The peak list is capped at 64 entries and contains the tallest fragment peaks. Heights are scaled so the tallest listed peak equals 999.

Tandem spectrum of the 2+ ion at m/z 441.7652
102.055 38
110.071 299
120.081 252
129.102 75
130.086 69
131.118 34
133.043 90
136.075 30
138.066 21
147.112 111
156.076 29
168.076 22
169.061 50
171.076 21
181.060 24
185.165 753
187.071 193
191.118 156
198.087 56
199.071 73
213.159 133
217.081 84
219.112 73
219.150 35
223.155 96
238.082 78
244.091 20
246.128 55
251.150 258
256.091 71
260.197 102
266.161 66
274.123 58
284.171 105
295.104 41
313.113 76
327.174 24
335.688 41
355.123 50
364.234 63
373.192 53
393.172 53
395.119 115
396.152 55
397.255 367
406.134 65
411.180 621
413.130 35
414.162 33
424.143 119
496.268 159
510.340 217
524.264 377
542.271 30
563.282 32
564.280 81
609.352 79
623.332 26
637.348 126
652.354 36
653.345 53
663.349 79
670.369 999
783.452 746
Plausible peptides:
#1 VLC[+57.0215]LHLK	0.99
Monoisotopic mass: 881.5157 Da
Error: +0.2 ppm
Backbone bonds with an ion: 6 of 6
Assigned peaks: Imm-H = 110.071, y1-H2O = 129.102, y1-NH3 = 130.086, Imm-C(cam) = 133.043, y1 = 147.112, a2 = 185.165, b2 = 213.159, internal-LH-CO = 223.155, internal-LC[+57.0215]-CO = 246.128, internal-LH = 251.150, y2 = 260.197, internal-LC[+57.0215] = 274.123, y5-NH3(2+) = 327.174, y5(2+) = 335.688, internal-LHL = 364.234, b3 = 373.192, y3 = 397.255, internal-C[+57.0215]LH = 411.180, y4 = 510.340, internal-LC[+57.0215]LH = 524.264, b5 = 623.332, y5-NH3 = 653.345, y5 = 670.369, y6 = 783.452

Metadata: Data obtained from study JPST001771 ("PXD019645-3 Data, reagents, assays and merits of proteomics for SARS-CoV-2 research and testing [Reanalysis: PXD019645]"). Sample details: material: cells. Digestion of the proteins employed trypsin. The peptides were measured on Orbitrap Fusion Lumos.